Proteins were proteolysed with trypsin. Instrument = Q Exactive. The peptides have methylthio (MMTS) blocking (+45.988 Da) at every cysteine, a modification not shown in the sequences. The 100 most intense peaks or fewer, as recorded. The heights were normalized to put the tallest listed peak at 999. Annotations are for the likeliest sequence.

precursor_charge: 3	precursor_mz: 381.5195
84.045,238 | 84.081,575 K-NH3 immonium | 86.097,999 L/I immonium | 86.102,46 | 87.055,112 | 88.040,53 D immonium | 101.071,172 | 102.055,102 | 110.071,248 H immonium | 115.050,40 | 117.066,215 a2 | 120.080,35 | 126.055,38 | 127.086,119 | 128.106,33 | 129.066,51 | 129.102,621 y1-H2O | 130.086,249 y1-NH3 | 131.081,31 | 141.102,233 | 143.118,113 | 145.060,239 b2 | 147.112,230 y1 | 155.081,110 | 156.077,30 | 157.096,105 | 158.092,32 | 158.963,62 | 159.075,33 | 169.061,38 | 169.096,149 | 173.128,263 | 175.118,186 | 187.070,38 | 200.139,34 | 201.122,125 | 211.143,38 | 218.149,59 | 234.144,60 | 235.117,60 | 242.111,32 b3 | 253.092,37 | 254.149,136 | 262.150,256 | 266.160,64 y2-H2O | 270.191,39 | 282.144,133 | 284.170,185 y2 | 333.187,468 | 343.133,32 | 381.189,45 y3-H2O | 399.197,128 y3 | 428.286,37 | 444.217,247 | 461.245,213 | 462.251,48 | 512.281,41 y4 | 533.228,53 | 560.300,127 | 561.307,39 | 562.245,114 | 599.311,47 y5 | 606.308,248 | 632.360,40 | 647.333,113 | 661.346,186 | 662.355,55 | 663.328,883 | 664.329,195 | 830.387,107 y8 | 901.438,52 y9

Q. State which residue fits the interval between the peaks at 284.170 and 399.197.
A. Gap: 115.027 | Match: aspartate (D) | Residue mass: 115.027

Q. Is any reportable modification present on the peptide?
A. The answer is no.

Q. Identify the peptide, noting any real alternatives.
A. SGPASGSSLDHK, 0.99

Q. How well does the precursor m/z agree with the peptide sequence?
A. We calculate m/z 381.5194, so the error is +0.3 ppm.

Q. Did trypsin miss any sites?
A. It has none.

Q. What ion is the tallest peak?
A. Identity of m/z 86.097: L/I immonium - the immonium ion of leucine or isoleucine.

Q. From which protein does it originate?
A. Protein APA1 (APA1, P16550), residues 146 to 157.